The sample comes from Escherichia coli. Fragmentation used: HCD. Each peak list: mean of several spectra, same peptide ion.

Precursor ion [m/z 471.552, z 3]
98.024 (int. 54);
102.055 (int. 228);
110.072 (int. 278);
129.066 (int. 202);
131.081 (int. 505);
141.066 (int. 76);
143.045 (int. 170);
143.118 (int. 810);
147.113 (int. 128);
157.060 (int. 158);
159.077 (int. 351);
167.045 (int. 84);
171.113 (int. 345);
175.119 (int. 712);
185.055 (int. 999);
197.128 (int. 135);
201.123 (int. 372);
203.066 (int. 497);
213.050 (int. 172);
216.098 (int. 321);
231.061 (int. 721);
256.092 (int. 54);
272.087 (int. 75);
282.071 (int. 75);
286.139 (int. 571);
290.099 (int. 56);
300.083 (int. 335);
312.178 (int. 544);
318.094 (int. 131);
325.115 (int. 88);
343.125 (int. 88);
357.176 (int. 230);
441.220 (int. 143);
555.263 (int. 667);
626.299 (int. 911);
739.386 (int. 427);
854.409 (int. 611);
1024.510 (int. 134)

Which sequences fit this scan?
DN[Deamidated]SAGLDLANEHR
Conf.: near certain, 99%
Lower-ranked matches: none close

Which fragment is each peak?
102.055  E immonium
110.072  H immonium
129.066  int(AG)
131.081  int(SA-CO)
141.066  int(SA-H2O)
143.118  int(GL-CO)
159.077  int(SA)
171.113  int(GL)
175.119  y1
203.066  a2
213.050  b2-H2O
216.098  int(SAG)
231.061  b2
286.139  int(GLD)
290.099  a3
300.083  b3-H2O
312.178  y2
318.094  b3
357.176  int(AGLD)
441.220  y3
555.263  y4
626.299  y5
739.386  y6
854.409  y7
1024.510  y9